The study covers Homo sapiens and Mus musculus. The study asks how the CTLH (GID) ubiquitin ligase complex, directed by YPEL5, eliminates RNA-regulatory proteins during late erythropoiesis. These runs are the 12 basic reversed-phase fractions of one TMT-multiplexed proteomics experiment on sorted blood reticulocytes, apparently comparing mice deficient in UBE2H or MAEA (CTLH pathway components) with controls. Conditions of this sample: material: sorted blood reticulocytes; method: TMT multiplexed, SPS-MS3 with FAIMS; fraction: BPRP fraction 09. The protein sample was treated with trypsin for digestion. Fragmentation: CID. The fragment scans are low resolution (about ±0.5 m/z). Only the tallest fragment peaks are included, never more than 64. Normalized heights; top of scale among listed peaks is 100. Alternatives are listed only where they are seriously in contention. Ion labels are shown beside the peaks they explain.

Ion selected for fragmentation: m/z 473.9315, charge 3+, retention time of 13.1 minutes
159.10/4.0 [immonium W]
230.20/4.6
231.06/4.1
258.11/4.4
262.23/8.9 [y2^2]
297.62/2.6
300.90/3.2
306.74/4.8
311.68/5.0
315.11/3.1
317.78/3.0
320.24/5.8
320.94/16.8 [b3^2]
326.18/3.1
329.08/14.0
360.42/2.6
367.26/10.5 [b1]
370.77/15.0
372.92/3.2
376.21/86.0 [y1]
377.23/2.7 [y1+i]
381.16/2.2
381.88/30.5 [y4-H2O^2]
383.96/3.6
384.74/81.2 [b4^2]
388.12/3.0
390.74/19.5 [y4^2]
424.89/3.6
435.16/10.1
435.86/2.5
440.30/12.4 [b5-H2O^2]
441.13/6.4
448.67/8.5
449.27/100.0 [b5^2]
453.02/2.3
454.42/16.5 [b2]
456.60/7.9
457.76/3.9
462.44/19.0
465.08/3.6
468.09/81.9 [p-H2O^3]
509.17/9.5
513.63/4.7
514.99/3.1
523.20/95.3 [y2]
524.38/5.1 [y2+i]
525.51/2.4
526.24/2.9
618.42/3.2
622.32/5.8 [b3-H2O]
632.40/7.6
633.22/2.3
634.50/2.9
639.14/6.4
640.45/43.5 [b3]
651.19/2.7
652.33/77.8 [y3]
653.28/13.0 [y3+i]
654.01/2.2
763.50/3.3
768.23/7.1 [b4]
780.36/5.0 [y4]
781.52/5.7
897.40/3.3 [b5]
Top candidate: (tmt)-HSWQEFK(tmt) (high)
Precursor error: +1.0 ppm
Matched intensity: 77%
Protein match: Phosphatidylinositol 3,4,5-trisphosphate-dependent Rac exchanger 1 protein (Prex1, Q69ZK0)
Protein positions: 1246-1252
Species: Mus musculus